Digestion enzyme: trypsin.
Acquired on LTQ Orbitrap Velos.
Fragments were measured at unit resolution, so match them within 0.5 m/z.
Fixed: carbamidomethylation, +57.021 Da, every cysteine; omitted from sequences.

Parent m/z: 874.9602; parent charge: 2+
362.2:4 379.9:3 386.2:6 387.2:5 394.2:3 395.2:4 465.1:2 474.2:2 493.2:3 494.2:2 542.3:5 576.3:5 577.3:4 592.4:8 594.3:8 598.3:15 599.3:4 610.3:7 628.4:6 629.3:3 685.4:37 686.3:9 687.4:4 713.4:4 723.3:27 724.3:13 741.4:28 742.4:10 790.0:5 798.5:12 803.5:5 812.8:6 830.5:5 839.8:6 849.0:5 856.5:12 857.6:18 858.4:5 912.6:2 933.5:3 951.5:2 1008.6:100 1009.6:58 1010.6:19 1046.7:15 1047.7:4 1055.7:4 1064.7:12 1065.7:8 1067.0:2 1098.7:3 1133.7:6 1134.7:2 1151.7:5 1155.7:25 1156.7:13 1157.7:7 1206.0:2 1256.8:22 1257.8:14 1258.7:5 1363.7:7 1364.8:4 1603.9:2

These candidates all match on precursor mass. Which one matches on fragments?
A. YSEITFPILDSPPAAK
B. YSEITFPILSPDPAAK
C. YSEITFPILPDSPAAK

Chosen: B (YSEITFPILSPDPAAK). Matched fragment ions of the b and y series: 14 for A, 16 for B and 14 for C.

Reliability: 0.99
Fragment assignments: 362.2: b3-H2O; 386.2: y4; 493.2: b4; 576.3: b5-H2O; 594.3: b5; 598.3: y6; 599.3: y6 13C; 685.4: y7; 686.3: y7 13C; 713.4: a6; 723.3: b6-H2O; 724.3: b6-H2O 13C; 741.4: b6; 742.4: b6 13C; 798.5: y8; 933.5: b8-H2O; 951.5: b8; 1008.6: y10; 1009.6: y10 13C; 1046.7: b9-H2O; 1047.7: b9-H2O 13C; 1064.7: b9; 1065.7: b9 13C; 1133.7: b10-H2O; 1134.7: b10-H2O 13C; 1151.7: b10; 1155.7: y11; 1156.7: y11 13C; 1256.8: y12; 1257.8: y12 13C; 1363.7: b12; 1364.8: b12 13C